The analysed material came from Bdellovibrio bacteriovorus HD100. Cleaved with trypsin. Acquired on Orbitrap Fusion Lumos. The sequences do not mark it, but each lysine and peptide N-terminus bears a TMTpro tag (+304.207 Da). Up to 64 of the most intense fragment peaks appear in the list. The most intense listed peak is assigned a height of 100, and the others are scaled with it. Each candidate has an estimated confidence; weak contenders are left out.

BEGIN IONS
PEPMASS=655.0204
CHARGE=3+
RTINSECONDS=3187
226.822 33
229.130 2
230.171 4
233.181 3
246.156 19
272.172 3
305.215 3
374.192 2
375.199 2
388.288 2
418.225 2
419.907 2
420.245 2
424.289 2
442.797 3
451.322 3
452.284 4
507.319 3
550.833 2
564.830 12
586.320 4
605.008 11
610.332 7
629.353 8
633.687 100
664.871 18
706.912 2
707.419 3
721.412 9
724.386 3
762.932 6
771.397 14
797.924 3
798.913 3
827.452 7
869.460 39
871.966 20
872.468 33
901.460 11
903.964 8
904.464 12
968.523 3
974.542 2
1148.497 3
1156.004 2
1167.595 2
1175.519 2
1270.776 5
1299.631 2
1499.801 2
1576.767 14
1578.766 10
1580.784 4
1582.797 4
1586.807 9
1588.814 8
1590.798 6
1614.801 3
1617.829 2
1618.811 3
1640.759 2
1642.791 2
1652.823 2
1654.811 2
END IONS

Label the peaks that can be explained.
y2 +AR 246.156
y3 +E 375.199
b1 +F 452.284
b2²⁺ +K 442.797
b3²⁺ +E 507.319
b4²⁺ +D 564.830
b5²⁺ +E 629.353
b6²⁺ +A 664.871
b7²⁺ +L 721.412
y2-NH3 229.130
y7-CH4SO 771.397
a1 424.289
precursor-CH4SO³⁺ 633.687
whole tag 305.215

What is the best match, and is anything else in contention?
{"FKEDEALM[Oxidation]EAR": 0.99}

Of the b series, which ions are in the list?
b1, b2, b3, b4, b5, b6 and b7.

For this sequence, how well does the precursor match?
Calc. m/z 655.0199, error +0.8 ppm.